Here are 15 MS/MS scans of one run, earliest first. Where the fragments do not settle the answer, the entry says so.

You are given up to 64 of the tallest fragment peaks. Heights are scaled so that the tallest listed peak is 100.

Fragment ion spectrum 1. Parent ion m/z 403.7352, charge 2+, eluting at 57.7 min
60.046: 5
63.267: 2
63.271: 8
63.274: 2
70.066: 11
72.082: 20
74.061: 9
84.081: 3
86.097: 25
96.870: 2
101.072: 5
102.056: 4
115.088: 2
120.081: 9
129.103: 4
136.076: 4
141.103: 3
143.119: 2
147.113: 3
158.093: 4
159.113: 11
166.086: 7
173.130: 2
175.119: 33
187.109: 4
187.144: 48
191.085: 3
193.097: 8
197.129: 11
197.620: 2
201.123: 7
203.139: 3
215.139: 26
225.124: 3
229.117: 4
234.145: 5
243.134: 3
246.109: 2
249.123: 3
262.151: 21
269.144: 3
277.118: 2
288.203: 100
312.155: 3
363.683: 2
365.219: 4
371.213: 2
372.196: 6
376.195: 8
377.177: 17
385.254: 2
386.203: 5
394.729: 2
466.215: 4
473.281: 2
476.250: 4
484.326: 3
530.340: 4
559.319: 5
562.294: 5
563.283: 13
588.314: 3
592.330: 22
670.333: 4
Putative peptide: no peptide assigned

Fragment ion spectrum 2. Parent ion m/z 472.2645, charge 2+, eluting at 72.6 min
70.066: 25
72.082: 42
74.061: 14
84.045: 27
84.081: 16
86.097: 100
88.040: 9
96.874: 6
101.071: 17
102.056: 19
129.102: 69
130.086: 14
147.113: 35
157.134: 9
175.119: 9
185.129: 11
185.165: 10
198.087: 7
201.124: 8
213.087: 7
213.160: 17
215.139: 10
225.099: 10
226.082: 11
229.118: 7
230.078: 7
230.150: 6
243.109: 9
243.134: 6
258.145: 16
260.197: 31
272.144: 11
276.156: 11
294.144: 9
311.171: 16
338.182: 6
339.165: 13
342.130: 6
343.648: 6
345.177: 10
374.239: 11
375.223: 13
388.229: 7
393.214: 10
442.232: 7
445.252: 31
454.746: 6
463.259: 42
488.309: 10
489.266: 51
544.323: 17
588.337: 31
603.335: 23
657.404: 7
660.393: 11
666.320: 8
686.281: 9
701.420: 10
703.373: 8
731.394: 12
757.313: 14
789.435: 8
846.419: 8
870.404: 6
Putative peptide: QNIVNN[Deamidated]IK
Conf.: medium, 65%
Runners-up: QNIVN[Deamidated]NIK, very low, 35%
Explained peaks, taking the likeliest candidate: 147.113 y1 +K | 260.197 y2 +I | 375.223 y3 +N[Deamidated] | 489.266 y4 +N | 588.337 y5 +V | 701.420 y6 +I | 243.109 b2 +QN | 129.102 y1-H2O | 130.086 y1-NH3 | 225.099 b2-H2O | 226.082 b2-NH3 | 338.182 b3-H2O | 339.165 b3-NH3 | 666.320 b6-H2O | 101.071 a1 | 463.259 parent-H2O++ | 185.165 internal-IV-CO | 201.124 internal-N[Deamidated]I-CO | 213.160 internal-IV | 229.118 internal-N[Deamidated]I | 230.078 internal-NN[Deamidated] | 442.232 internal-IVNN[Deamidated] | 72.082 imm(V) | 84.045 imm(Q-NH3) | 84.081 imm(K-NH3) | 86.097 imm(L/I)

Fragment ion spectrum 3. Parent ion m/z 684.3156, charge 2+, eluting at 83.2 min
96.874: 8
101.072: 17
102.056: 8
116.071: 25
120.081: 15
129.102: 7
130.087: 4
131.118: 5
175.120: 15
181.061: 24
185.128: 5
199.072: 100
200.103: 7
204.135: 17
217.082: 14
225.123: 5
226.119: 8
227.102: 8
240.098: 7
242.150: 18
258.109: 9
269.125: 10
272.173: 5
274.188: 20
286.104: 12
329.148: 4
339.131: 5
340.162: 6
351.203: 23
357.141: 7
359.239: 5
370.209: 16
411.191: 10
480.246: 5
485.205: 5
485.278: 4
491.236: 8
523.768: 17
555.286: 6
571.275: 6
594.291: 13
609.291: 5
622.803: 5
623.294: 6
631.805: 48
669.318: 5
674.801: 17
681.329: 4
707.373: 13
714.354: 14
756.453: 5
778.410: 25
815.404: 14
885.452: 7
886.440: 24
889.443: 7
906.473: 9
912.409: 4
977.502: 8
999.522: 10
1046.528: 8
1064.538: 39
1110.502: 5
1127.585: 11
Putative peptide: Q[Deamidated]QEALEDWYGK
Conf.: very low, 20%
Runners-up: QQ[Deamidated]EALEDWYGK, very low, 10%
Explained peaks, taking the likeliest candidate: 204.135 y2 +GK | 491.236 y8++ | 1110.502 y9 +E | 258.109 b2 +Q[Deamidated]Q | 571.275 b5 +EAL | 129.102 y1-H2O | 130.087 y1-NH3 | 240.098 b2-H2O | 102.056 a1 | 101.072 imm(Q)

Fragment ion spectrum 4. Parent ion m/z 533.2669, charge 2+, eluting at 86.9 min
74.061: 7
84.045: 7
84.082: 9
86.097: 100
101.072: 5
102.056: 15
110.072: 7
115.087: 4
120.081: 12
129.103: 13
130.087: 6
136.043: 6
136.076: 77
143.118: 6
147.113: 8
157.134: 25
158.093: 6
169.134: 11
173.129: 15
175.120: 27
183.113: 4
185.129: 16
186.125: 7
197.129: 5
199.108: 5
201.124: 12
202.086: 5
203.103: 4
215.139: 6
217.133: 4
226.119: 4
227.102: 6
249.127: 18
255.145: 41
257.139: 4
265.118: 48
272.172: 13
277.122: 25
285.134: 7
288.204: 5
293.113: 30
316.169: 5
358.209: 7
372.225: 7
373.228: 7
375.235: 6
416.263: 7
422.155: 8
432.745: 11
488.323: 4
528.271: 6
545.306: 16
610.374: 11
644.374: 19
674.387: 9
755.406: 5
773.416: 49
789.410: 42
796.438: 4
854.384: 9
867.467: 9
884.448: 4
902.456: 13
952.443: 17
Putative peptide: YEEVQ[Deamidated]QLR
Conf.: fairly high, 85%
Runners-up: YEEVQQ[Deamidated]LR, very low, 10%
Formula: C46H72N12O17
Intensity explained: 48%
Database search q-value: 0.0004
Explained peaks, taking the likeliest candidate: 175.120 y1 +R | 288.204 y2 +L | 416.263 y3 +Q | 545.306 y4 +Q[Deamidated] | 644.374 y5 +V | 773.416 y6 +E | 902.456 y7 +E | 293.113 b2 +YE | 422.155 b3 +E | 158.093 y1-NH3 | 755.406 y6-H2O | 884.448 y7-H2O | 265.118 a2 | 84.045 imm(E-H2O) | 86.097 imm(L/I) | 101.072 imm(Q) | 102.056 imm(E) | 136.076 imm(Y)

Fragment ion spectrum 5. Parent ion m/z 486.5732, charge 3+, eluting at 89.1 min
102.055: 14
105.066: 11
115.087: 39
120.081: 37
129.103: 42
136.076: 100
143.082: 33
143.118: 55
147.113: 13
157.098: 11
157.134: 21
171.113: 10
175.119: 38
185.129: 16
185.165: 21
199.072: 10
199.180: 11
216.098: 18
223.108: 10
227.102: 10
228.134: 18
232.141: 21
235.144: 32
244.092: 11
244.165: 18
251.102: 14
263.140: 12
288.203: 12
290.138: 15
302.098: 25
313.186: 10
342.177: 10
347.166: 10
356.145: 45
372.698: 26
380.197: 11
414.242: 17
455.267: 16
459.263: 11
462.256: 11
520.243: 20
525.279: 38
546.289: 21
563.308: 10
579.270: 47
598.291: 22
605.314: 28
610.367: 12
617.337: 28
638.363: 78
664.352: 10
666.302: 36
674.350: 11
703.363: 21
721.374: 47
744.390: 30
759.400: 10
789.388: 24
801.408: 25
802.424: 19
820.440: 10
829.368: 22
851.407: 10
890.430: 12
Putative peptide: VYGVSTNN[Deamidated]FKDGR
Conf.: very low, 35%
Runners-up: VYGVSTN[Deamidated]NFKDGR, very low, 30%
Explained peaks, taking the likeliest candidate: 175.119 y1 +R | 232.141 y2 +G | 347.166 y3 +D | 851.407 y7 | 520.243 y9++ +ST | 598.291 y11++ +GV | 263.140 b2 +VY | 235.144 a2 | 120.081 imm(F) | 136.076 imm(Y)

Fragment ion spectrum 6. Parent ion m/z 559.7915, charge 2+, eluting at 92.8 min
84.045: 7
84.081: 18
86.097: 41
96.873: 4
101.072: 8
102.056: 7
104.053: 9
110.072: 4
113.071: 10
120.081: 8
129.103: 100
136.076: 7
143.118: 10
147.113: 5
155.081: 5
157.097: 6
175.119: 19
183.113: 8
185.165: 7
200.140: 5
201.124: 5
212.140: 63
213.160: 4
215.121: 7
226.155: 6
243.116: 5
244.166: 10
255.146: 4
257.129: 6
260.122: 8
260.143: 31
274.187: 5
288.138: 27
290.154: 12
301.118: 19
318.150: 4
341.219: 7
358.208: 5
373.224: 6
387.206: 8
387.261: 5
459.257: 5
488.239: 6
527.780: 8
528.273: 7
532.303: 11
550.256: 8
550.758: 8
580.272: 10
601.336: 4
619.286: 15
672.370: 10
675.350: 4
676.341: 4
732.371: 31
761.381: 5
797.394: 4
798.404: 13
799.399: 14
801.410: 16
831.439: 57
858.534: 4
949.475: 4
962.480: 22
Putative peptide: [Carbamidomethyl]-VMVIC[Carbamidomethyl]TNPK
Conf.: fairly high, 85%
Formula: C47H83N13O14S2
Intensity explained: 51%
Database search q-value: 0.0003
Explained peaks: 147.113 y1 +K | 244.166 y2 +P | 358.208 y3 +N | 459.257 y4 +T | 619.286 y5 +C[Carbamidomethyl] | 732.371 y6 +I | 831.439 y7 +V | 962.480 y8 +M | 157.097 b1 +[Carbamidomethyl]-V | 288.138 b2 +M | 387.206 b3 +V | 226.155 y2-H2O | 129.103 a1 | 260.143 a2 | 185.165 internal-VI-CO | 213.160 internal-VI | 84.081 imm(K-NH3) | 86.097 imm(L/I) | 104.053 imm(M)

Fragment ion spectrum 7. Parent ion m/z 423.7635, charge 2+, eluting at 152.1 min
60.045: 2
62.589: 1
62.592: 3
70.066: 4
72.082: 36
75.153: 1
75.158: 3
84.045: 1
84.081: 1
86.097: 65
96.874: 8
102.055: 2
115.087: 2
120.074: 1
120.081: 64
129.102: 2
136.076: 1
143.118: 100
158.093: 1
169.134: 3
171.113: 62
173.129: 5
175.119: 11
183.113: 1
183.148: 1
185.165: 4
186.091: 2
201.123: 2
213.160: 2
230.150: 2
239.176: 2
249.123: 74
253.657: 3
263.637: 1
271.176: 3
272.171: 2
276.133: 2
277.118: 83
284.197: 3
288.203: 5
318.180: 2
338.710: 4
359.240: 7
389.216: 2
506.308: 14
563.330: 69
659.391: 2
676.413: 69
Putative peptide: AVLGFALR
Conf.: high, 99%
Formula: C40H67N11O9
Intensity explained: 72%
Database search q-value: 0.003
Explained peaks: 175.119 y1 +R | 288.203 y2 +L | 359.240 y3 +A | 506.308 y4 +F | 253.657 y4++ | 563.330 y5 +G | 676.413 y6 +L | 338.710 y6++ | 171.113 b2 +AV | 284.197 b3 +L | 158.093 y1-NH3 | 271.176 y2-NH3 | 659.391 y6-NH3 | 143.118 a2 | 185.165 internal-VL-CO | 213.160 internal-VL | 276.133 internal-GFA | 318.180 internal-LGF | 389.216 internal-LGFA | 72.082 imm(V) | 86.097 imm(L/I) | 120.081 imm(F)

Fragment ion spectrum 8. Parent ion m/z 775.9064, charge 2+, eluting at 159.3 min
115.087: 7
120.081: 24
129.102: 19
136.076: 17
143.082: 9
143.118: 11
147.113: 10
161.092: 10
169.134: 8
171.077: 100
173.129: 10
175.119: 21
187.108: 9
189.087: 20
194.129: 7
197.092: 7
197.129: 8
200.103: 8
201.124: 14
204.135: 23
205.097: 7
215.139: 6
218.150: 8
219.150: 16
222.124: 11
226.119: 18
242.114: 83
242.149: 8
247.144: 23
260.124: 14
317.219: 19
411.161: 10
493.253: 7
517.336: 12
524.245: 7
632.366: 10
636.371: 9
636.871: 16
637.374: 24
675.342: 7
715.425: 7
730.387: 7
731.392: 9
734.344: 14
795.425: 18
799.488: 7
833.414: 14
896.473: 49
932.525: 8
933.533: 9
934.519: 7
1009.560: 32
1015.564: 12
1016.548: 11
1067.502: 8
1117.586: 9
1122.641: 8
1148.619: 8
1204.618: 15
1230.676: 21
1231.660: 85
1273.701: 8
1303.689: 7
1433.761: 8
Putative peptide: AAGLAVELDGSGSAFGK with an M+1 precursor
Conf.: low, 45%
Explained peaks: 147.113 y1 +K | 204.135 y2 +G | 1067.502 y11 | 143.082 b2 +AA | 200.103 b3 +G | 129.102 y1-H2O | 187.108 y2-NH3 | 115.087 a2 | 120.081 imm(F)

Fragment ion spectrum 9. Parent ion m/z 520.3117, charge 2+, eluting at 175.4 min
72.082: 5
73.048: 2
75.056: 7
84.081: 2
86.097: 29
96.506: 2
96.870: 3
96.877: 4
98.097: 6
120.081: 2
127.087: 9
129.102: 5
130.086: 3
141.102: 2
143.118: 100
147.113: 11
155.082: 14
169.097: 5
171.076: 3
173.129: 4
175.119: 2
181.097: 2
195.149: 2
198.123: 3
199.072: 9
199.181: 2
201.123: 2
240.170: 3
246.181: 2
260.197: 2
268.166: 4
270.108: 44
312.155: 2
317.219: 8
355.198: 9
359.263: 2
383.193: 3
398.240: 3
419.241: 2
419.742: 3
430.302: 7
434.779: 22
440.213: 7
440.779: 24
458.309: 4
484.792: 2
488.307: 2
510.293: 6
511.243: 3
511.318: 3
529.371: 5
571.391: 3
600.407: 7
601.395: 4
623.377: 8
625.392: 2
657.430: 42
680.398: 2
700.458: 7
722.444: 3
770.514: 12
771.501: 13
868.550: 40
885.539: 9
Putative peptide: [Delta:H(2)C(2)]-AGDLGAVLGLK
Conf.: fairly high, 85%
Intensity explained: 41%
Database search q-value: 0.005
Explained peaks: 147.113 y1 +K | 260.197 y2 +L | 317.219 y3 +G | 430.302 y4 +L | 529.371 y5 +V | 600.407 y6 +A | 657.430 y7 +G | 770.514 y8 +L | 885.539 y9 +D | 155.082 b2 +[Delta:H(2)C(2)]-AG | 270.108 b3 +D | 383.193 b4 +L | 440.213 b5 +G | 129.102 y1-H2O | 130.086 y1-NH3 | 127.087 a2 | 355.198 a4 | 72.082 imm(V) | 84.081 imm(K-NH3) | 86.097 imm(L/I)

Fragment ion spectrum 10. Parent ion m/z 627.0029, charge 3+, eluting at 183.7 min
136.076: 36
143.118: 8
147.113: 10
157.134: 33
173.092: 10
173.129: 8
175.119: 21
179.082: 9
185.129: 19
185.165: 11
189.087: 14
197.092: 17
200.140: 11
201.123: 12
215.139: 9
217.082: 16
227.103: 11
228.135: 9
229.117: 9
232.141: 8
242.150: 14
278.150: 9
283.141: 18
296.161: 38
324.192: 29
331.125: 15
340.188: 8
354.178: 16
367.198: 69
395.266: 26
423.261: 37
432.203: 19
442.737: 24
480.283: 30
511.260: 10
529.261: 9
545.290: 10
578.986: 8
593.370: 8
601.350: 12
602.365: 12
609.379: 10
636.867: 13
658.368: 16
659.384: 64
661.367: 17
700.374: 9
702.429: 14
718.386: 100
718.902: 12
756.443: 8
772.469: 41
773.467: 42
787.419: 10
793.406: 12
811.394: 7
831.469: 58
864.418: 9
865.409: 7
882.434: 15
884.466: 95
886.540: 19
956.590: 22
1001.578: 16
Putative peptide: EQTGLPANALPELLPC[Carbamidomethyl]R
Conf.: fairly high, 90%
Formula: C81H135N23O26S
Intensity explained: 18%
Explained peaks: 175.119 y1 +R | 432.203 y3 +PC[Carbamidomethyl] | 545.290 y4 +L | 658.368 y5 +L | 787.419 y6 +E | 884.466 y7 +P | 442.737 y7++ | 529.261 b5 | 811.394 b8 +PAN | 882.434 b9 +A | 864.418 b9-H2O | 865.409 b9-NH3

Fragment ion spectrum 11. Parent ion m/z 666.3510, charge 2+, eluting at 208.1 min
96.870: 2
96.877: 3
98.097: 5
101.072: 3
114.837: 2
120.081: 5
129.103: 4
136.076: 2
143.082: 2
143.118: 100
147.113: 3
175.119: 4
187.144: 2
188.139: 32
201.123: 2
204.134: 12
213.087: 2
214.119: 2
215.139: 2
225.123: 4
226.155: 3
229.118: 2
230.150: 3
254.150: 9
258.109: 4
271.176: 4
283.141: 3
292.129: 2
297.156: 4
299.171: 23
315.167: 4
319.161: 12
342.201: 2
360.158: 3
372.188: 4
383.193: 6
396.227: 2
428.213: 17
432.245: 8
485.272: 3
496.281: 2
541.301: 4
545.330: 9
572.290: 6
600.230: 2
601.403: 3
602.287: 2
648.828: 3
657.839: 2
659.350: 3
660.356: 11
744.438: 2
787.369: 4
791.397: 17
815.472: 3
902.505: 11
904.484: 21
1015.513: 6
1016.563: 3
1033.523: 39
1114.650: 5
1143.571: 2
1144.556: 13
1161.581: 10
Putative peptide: [Carbamidomethyl]-LQELMDLLDGK
Conf.: fairly high, 85%
Formula: C57H98N14O20S
Intensity explained: 69%
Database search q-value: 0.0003
Explained peaks: 147.113 y1 +K | 204.134 y2 +G | 319.161 y3 +D | 432.245 y4 +L | 545.330 y5 +L | 660.356 y6 +D | 791.397 y7 +M | 904.484 y8 +L | 1033.523 y9 +E | 1161.581 y10 +Q | 299.171 b2 +[Carbamidomethyl]-LQ | 428.213 b3 +E | 541.301 b4 +L | 787.369 b6 +MD | 129.103 y1-H2O | 1015.513 y9-H2O | 1143.571 y10-H2O | 1144.556 y10-NH3 | 572.290 y10-H2O++ | 143.118 a1 | 271.176 a2 | 657.839 parent-NH3++ | 201.123 internal-DL-CO | 229.118 internal-DL | 258.109 internal-QE | 342.201 internal-DLL | 360.158 internal-LMD | 101.072 imm(Q)

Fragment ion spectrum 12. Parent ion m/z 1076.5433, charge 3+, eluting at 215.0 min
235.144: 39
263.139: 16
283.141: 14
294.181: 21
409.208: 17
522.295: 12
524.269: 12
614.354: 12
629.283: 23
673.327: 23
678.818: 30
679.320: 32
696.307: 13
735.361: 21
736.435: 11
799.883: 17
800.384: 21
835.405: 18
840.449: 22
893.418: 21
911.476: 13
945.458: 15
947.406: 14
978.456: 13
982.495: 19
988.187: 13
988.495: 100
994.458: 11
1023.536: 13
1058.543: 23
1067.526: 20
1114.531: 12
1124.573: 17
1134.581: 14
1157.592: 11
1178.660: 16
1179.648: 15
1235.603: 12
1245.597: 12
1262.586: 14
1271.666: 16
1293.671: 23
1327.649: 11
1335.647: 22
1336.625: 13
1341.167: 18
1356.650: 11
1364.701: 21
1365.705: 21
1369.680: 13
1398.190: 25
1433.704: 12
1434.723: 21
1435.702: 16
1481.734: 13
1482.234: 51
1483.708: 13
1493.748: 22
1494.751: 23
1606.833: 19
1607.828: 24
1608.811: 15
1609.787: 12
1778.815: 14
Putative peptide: YVPAGGPSGGDGGHGGPVVLEADSNLQTLLDFK with an M+3 precursor
Conf.: fairly high, 85%
Formula: C142H218N38O48
Intensity explained: 26%
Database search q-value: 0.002
Explained peaks: 294.181 y2 +FK | 409.208 y3 +D | 522.295 y4 +L | 1293.671 y11 | 1364.701 y12 +A | 1493.748 y13 +E | 1606.833 y14 +L | 1481.734 y31++ | 263.139 b2 +YV | 235.144 a2 | 1365.705 y12 isotope | 1482.234 y31++ isotope | 1494.751 y13 isotope | 1607.828 y14 isotope

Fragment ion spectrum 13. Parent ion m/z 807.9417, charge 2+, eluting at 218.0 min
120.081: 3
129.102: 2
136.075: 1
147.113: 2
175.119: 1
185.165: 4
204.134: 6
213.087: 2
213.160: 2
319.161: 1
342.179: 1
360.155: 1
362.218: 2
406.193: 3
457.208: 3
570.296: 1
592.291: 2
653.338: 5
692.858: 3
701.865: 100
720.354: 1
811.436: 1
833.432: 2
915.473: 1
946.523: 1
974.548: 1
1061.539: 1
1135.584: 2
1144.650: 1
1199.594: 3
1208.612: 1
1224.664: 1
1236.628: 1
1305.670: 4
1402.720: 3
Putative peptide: GAPMLAVLC[Carbamidomethyl]GGLLVSR with an M+1 precursor
Conf.: low, 50%
Explained peaks: 175.119 y1 +R | 974.548 y9 | 1144.650 y11 +AV

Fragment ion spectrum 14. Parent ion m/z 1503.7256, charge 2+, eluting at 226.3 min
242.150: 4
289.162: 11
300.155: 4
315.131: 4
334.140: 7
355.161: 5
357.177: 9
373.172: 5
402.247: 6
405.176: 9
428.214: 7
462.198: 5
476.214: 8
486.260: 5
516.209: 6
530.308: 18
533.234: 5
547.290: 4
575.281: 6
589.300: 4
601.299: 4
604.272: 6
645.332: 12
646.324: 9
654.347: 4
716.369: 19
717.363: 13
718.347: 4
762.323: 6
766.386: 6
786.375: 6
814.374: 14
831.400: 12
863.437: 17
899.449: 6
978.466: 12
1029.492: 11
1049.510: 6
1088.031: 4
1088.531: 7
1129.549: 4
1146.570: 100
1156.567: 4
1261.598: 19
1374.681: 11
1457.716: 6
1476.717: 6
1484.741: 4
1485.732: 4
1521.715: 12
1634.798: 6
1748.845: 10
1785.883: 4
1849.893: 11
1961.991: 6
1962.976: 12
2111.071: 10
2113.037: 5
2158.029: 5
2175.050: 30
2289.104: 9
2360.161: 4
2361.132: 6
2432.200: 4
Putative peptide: IQDAFAANPDLTNLM[Oxidation]LDPWFADQINR with an M+1 precursor
Conf.: high, 99%
Formula: C134H201N35O42S
Intensity explained: 79%
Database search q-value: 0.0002
Explained peaks: 289.162 y2 +NR | 402.247 y3 +I | 530.308 y4 +Q | 645.332 y5 +D | 716.369 y6 +A | 863.437 y7 +F | 1049.510 y8 +W | 1146.570 y9 +P | 1261.598 y10 +D | 1374.681 y11 +L | 1521.715 y12 +M[Oxidation] | 1634.798 y13 +L | 1748.845 y14 +N | 1849.893 y15 +T | 1962.976 y16 +L | 2175.050 y18 +PD | 1088.031 y18++ | 2289.104 y19 +N | 242.150 b2 +IQ | 357.177 b3 +D | 428.214 b4 +A | 575.281 b5 +F | 646.324 b6 +A | 717.363 b7 +A | 831.400 b8 +N | 1156.567 b11 +PDL | 1484.741 b14 +TNL | 2361.132 b21 | 1129.549 y9-NH3 | 1457.716 y12-CH4SO | 1785.883 y15-CH4SO | 2111.071 y18-CH4SO | 2158.029 y18-NH3 | 814.374 b8-NH3 | 547.290 a5 | 315.131 internal-QDA | 334.140 internal-DAF | 405.176 internal-DAFA | 462.198 internal-QDAF | 476.214 internal-TNLM[Oxidation] | 654.347 internal-PDLTNL | 1088.531 y18++ isotope

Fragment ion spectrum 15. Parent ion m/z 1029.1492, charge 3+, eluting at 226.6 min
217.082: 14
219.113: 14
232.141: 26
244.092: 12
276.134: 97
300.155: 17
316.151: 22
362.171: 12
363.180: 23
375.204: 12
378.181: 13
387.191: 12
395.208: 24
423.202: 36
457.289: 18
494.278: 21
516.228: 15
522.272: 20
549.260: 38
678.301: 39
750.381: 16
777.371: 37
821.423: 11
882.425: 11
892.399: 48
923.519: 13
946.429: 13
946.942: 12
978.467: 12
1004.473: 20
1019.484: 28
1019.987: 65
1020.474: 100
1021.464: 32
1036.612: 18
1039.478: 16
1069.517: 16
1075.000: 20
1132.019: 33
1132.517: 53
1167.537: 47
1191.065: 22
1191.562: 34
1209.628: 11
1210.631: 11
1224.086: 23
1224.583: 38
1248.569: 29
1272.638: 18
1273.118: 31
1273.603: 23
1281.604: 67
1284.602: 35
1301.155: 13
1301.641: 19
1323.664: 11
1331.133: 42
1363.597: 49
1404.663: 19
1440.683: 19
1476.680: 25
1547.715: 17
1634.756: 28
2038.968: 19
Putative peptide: GFAFVDLANAADEKSAIDDLQDVEWMGR with an M+2 precursor
Conf.: fairly high, 90%
Formula: C135H203N35O46S
Intensity explained: 58%
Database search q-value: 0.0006
Explained peaks: 232.141 y2 +GR | 363.180 y3 +M | 549.260 y4 +W | 678.301 y5 +E | 777.371 y6 +V | 892.399 y7 +D | 1248.569 y10 +DLQ | 1363.597 y11 +D | 1476.680 y12 +I | 1547.715 y13 +A | 1634.756 y14 +S | 1039.478 y18++ | 1075.000 y19++ +A | 1132.019 y20++ +N | 1167.537 y21++ +A | 1224.086 y22++ +L | 1281.604 y23++ +D | 1331.133 y24++ +V | 1404.663 y25++ +F | 276.134 b3 +GFA | 423.202 b4 +F | 522.272 b5 +V | 750.381 b7 +DL | 821.423 b8 +A | 395.208 a4 | 494.278 a5 | 219.113 internal-FA | 244.092 internal-QD | 300.155 internal-DLA | 362.171 internal-FVD | 1132.517 y20++ isotope | 1224.583 y22++ isotope

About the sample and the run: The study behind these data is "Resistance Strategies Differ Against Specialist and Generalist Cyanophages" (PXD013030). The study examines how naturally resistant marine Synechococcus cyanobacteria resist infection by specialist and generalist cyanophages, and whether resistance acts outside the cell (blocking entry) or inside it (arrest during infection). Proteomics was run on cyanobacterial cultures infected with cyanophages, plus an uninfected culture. The sample: organism: Synechococcus; treatment: cyanophage infection. The protease used was trypsin. Acquired on Q Exactive with HCD.